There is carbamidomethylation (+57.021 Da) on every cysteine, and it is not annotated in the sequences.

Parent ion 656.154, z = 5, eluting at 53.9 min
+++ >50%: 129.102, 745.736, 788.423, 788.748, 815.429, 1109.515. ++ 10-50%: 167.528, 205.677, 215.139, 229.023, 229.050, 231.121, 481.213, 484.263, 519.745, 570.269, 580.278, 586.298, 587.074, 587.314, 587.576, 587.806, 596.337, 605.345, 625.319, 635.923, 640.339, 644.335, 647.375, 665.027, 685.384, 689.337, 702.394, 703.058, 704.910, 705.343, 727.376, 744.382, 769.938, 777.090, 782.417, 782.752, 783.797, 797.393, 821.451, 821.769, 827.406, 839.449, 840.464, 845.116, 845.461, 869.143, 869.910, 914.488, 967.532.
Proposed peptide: KLDNTTAAVQELGRENQSLQIKHTQALNR
Assignment confidence: 90%
Competing matches: nothing close
Calculated monoisotopic mass: 3275.7334 Da | Matched intensity: 36% | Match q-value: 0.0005 | Neutral mass: 3275.734 Da
Ions assigned: 702.394 y6+, 839.449 y7+, 967.532 y8+, 704.910 y12++, 665.027 y17+++, 745.736 y19+++, 788.423 y20+++, 821.451 y21+++, 845.116 y22+++, 744.382 b7+, 815.429 b8+, 914.488 b9+, 586.298 b11++, 596.337 y10-NH3++, 727.376 b7-NH3+

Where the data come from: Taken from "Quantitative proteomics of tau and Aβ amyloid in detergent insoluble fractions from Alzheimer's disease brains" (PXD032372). Organism of origin: Homo sapiens. Conditions of this sample: material: frontal cortex; clinical group: Alzheimer's disease. Proteins were digested with Lys-N. Note that the data were acquired on Orbitrap Eclipse with HCD fragmentation.